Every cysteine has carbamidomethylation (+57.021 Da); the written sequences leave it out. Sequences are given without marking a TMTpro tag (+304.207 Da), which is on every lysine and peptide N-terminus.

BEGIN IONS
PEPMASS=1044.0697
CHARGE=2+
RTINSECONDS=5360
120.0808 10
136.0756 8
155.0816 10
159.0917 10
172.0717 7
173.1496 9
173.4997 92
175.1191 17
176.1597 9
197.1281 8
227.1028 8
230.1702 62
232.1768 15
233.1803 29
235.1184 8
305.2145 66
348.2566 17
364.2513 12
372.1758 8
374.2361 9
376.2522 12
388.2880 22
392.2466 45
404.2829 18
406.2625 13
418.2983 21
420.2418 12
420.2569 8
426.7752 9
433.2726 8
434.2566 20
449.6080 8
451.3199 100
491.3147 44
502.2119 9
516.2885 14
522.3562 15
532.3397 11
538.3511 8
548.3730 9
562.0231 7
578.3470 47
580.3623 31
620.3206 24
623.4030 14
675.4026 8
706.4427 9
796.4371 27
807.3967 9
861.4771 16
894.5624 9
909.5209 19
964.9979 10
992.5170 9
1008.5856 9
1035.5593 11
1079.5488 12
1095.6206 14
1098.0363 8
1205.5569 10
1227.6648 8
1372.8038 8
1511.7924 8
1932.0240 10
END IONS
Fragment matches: y1 +K 451.3199, y2 +E 580.3623, y4 +SE 796.4371, y5 +L 909.5209, y6 +V 1008.5856, y7 +S 1095.6206, b1 +S 392.2466, b2 +V 491.3147, b3 +S 578.3470, b4 +P 675.4026, b5 +W 861.4771, b6 +M 992.5170, b7 +S 1079.5488, a1 364.2513, precursor-NH3 2+ 1035.5593, internal SPWM 502.2119, immonium W 159.0917, cleaved tag 305.2145
Suggested sequence: SVSPWMSVLSEEK, very strong, 99%
Modifications: only the fixed ones
Elemental formula: C81[13C]14H153N17[15N]4O28S
Calculated mass: 2086.1266 Da
Matched intensity: 42%

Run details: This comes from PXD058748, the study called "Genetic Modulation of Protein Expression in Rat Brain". The sample originates from Rattus norvegicus. Recorded for this sample: material: whole brain. Protease used: trypsin. These are HCD spectra acquired on Orbitrap Fusion.